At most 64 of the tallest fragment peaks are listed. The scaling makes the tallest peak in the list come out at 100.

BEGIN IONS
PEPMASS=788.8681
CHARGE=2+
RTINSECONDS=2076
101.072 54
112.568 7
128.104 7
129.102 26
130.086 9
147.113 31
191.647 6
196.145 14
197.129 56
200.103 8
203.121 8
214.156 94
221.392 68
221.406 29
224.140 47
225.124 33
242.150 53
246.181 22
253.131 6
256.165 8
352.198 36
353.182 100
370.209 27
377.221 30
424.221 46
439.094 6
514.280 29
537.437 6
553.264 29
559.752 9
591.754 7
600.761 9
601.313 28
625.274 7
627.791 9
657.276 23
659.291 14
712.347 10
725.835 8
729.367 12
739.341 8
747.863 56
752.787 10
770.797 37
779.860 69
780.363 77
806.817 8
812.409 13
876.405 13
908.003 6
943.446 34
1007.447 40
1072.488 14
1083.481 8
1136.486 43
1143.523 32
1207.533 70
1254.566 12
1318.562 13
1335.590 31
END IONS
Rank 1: QLQAEMM[+15.9949]QSHMVK
Estimated probability: 95%
Could also be: nothing close
Precursor mass error: +0.6 ppm | Intensity explained: 75% | Protein: von Willebrand factor A domain-containing protein 8 (VWA8, A3KMH1) | Residues: 429-441 | Species: Homo sapiens
Peak labels: 101.072 a1, 129.102 y1-H2O, 130.086 y1-NH3, 147.113 y1, 200.103 int QA, 214.156 a2, 224.140 b2-H2O, 225.124 b2-NH3, 242.150 b2, 246.181 y2, 352.198 b3-H2O, 353.182 b3-NH3, 370.209 b3, 377.221 y3, 424.221 b4-NH3, 514.280 y4, 553.264 b5-NH3, 591.754 b10-H2O(2+), 600.761 b10(2+), 601.313 y5, 657.276 b11-H2O(2+), 659.291 y11-H2O(2+), 712.347 y6-NH3, 729.367 y6, 779.860 prec-H2O(2+), 780.363 prec-H2O(2+) iso1, 812.409 y7-CH4SO, 876.405 y7, 943.446 y8-CH4SO, 1007.447 y8, 1072.488 y9-CH4SO, 1136.486 y9, 1143.523 y10-CH4SO, 1207.533 y10, 1318.562 y11-NH3, 1335.590 y11

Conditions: In terms of species, the sample is from Homo sapiens. The proteins were cleaved with trypsin. Fragmentation mode: HCD.